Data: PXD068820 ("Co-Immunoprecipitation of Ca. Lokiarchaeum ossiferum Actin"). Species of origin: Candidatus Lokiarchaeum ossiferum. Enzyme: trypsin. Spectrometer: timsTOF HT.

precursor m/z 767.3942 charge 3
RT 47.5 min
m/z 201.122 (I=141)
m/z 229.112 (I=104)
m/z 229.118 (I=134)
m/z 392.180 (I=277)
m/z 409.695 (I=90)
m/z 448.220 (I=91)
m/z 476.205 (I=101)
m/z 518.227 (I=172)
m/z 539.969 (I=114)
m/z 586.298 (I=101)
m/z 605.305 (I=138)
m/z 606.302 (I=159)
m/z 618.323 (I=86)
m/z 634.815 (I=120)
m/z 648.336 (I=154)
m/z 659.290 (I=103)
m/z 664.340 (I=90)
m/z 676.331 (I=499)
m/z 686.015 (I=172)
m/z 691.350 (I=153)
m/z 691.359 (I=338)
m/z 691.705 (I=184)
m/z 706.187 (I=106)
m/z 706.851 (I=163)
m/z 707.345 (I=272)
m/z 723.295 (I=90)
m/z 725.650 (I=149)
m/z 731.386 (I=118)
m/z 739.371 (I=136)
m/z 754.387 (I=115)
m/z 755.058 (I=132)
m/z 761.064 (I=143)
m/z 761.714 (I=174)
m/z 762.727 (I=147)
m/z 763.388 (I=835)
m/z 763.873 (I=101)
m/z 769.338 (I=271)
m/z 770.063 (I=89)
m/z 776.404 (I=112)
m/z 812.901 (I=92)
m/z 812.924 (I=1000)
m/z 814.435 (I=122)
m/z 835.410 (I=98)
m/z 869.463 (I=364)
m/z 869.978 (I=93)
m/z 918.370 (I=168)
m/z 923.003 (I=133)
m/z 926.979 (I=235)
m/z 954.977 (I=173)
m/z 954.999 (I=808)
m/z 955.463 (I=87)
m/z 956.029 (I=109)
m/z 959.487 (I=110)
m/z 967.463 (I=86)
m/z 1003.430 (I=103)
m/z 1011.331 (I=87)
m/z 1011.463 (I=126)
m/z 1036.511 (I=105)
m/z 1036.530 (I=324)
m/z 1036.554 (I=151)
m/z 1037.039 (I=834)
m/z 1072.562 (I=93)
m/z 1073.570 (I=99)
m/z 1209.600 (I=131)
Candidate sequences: {"DLYGNIVLSGGSTM(ox)YPGLK(me)ER": 0.15, "DLYGNIVLSGGSTM(ox)YPGLKE(me)R": 0.10, "DLYGNIVLSGGSTMYP(ox)GLK(me)ER": 0.10}
Measured neutral mass: 2299.161 Da
Ions assigned, assuming the first: [(812.92, "y15²⁺"), (763.39, "y14²⁺"), (955.00, "y18²⁺"), (676.33, "b6"), (869.46, "y16²⁺"), (691.36, "y19³⁺"), (1036.53, "y19²⁺"), (392.18, "b3"), (761.71, "parent-NH3³⁺"), (706.85, "y13²⁺"), (606.30, "y10²⁺"), (648.34, "a6"), (201.12, "a2"), (229.12, "b2"), (923.00, "y18-CH4SO²⁺"), (634.82, "y11²⁺"), (731.39, "y14-CH4SO²⁺"), (754.39, "y14-H2O²⁺"), (448.22, "int(LYGN)")]